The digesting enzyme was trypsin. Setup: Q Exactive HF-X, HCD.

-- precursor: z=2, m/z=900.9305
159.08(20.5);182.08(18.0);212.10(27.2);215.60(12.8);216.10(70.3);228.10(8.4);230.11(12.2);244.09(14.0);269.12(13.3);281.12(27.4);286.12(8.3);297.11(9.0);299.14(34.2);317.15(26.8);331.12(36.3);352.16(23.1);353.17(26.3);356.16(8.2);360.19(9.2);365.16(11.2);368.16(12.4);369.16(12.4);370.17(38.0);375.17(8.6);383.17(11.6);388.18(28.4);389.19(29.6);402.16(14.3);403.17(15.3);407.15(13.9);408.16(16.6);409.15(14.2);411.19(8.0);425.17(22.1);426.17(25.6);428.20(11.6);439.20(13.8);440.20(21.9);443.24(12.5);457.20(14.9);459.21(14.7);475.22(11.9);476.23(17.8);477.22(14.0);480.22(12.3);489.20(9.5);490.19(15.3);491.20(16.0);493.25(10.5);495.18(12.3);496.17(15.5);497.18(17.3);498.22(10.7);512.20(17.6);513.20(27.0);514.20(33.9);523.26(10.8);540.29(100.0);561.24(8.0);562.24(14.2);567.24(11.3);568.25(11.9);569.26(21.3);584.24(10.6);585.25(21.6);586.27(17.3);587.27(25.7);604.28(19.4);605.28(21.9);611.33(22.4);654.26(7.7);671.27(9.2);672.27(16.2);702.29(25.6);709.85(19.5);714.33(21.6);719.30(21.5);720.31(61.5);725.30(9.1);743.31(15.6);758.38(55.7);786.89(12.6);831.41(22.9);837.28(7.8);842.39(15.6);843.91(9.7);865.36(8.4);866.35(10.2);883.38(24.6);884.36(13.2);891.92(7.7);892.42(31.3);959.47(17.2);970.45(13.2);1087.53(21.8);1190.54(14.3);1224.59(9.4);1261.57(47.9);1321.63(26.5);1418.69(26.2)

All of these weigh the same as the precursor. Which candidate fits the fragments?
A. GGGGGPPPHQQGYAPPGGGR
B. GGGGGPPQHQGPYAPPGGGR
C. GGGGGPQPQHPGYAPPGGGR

(A)

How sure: 99%
Marked peaks:
- internal-GGP, 212.10
- internal-GGGP, 269.12
- b5, 286.12
- b6-H2O, 365.16
- b6, 383.17
- internal-GYAP, 389.19
- y5, 443.24
- b11-NH3++, 477.22
- b7, 480.22
- y6-NH3, 523.26
- y6, 540.29
- y12-NH3++, 604.28
- y7, 611.33
- y14++, 709.85
- b9, 714.33
- y15++, 758.38
- y16++, 786.89
- y9, 831.41
- b10, 842.39
- y18++, 843.91
- precursor-H2O++, 891.92
- precursor-NH3++, 892.42
- y10, 959.47
- b11, 970.45
- y11, 1087.53
- b13, 1190.54
- y12, 1224.59
- b14, 1261.57
- y13, 1321.63
- y14, 1418.69